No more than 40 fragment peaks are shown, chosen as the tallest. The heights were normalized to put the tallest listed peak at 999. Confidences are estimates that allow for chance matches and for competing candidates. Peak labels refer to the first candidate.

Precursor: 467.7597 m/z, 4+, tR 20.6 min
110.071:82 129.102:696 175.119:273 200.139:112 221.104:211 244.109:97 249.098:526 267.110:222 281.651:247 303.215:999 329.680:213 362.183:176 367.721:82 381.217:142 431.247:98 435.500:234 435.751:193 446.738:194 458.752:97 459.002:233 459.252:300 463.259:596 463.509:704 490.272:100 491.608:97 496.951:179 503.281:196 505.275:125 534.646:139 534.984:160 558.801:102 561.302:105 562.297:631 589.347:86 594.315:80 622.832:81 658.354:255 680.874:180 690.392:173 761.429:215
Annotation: 110.07 = Imm-H; 175.12 = y1; 200.14 = internal-AK; 249.10 = b2-H2O; 267.11 = b2; 281.65 = y5++; 303.22 = y2; 362.18 = b3-H2O; 381.22 = y7++; 435.50 = y15++++; 435.75 = y15++++ isotope; 446.74 = y8++; 463.26 = prec-H2O++++; 463.51 = prec-NH3++++; 496.95 = y13+++; 503.28 = y9++; 505.28 = y4; 534.65 = y14+++; 534.98 = y14+++ isotope; 558.80 = y10-NH3++; 562.30 = y5; 589.35 = b5-H2O; 622.83 = y11-NH3++; 680.87 = y12++; 690.39 = y6; 761.43 = y7
Likeliest peptide: EHIKVQQLMAKGSDKR 99%
Modifications: none
Bond coverage: 12 of 15
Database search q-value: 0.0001
Protein: Eukaryotic translation initiation factor 4 gamma 1 (EIF4G1, Q04637)
Location: 1016-1031
Measured neutral mass: 1867.010 Da
Order taken from the database: V5-Q7, S13-D14

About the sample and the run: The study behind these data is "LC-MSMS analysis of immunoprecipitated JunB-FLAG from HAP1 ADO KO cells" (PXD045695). Organism(s): Homo sapiens. Conditions of this sample: strain: HAP1; material: cells; genotype: ADO knockout, transfected with JUNB-FLAG plasmid; health: chronic myelogenous leukemia derived cell line; treatment: non-targeting control siRNA; dose: 25 nM siRNA; medium: IMDM; extract: JUNB-FLAG immunoprecipitation (Flag-Trap), Arg-C digest. Spectra were recorded on Orbitrap Eclipse using HCD fragmentation.